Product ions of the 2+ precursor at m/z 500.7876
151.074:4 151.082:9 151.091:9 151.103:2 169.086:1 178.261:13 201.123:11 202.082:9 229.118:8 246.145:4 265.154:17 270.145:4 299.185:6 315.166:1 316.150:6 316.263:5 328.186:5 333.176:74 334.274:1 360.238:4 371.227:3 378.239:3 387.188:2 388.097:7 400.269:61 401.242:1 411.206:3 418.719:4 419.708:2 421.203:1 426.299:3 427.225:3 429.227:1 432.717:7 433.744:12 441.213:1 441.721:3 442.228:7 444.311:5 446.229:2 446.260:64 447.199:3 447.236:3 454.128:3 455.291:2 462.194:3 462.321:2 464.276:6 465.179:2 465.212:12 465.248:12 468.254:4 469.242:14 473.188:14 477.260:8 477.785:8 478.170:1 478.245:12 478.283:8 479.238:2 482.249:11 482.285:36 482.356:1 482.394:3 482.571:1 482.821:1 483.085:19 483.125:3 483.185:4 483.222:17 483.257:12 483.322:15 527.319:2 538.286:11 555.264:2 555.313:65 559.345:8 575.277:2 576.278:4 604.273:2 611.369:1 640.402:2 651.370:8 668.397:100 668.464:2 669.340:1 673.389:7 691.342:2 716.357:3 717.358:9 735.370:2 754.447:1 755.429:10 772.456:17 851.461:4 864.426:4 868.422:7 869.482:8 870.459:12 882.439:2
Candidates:
#1 DIVNIISNI (99%)
Modifications: none
Molecular formula: C44H77N11O15
Calculated mass: 999.5601 Da
Precursor error: +0.6 ppm
Explained intensity: 46%
Bond coverage: 6 of 8
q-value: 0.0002
Neutral mass: 999.561 Da
Order not fixed by the main ion series: D1-I2, N8-I9
Explained peaks:
  668.397 b6
  333.176 y3
  555.313 b5
  446.260 y4
  772.456 y7
  201.123 a2
  538.286 b5-17
  755.429 b7
  202.082 internal-SN
  559.345 y5
  229.118 b2
  651.370 b6-17
  673.389 y6
  442.228 b4
  316.150 y3-17
  328.186 b3
  246.145 y2
  851.461 b8-18
  527.319 a5
  640.402 a6
  315.166 y3-18
  754.447 y7-18

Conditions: Sample: Homo sapiens. Sample conditions: material: brain tumor tissue; clinical group: medulloblastoma; extract: HLA class I immunoprecipitation (W6/32). Data were acquired on peptides that had not been treated with a protease. Instrument = Orbitrap Fusion Lumos; fragmentation = CID.